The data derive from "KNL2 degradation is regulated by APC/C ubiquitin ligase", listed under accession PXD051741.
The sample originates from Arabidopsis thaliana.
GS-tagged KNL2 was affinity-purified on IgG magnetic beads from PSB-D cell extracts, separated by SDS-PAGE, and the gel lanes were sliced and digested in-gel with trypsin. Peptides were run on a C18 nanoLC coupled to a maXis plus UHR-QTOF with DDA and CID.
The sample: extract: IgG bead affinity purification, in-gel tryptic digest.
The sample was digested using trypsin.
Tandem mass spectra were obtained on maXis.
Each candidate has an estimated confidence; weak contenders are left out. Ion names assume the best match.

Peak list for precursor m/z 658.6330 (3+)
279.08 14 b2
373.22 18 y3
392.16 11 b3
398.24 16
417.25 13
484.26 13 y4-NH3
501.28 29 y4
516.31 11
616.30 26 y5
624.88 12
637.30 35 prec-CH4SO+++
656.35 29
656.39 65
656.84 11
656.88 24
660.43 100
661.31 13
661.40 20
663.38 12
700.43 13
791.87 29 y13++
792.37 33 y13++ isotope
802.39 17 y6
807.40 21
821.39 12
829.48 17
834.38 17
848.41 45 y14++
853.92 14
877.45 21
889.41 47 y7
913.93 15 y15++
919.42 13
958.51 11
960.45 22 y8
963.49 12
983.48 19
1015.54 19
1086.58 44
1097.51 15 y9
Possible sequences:
1. M[+15.9949]MINEELHASWDQPTR, fair, 75%
2. MM[+15.9949]INEELHASWDQPTR, speculative, 25%
The peaks do not settle the modification site.